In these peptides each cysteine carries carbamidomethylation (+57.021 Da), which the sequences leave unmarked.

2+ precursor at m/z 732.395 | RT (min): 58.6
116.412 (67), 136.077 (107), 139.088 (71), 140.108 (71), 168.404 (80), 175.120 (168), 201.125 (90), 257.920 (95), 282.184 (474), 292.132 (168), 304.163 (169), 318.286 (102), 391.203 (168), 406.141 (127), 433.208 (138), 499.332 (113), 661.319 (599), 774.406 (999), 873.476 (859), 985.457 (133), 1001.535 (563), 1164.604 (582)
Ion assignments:
- imm. Y, 136.077
- y1, 175.120
- b2, 201.125
- b3-H2O, 282.184
- int. YQ, 292.132
- y2, 304.163
- int. VYQ, 391.203
- y3, 433.208
- y5, 661.319
- y6, 774.406
- y7, 873.476
- y8, 1001.535
- y9, 1164.604
Match: ISVYQVIVEEER
Probability: 0.99
Molecular formula: C65H106N16O22 | Intensity explained: 86% | Bonds covered: 9 of 11 | Protein: Receptor-type tyrosine-protein phosphatase U (PTPRU, Q92729) | Species: Homo sapiens | Order not shown by the fragments: I1-S2, V8-E9

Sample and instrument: Biological source: Homo sapiens. The peptide ions were fragmented by HCD.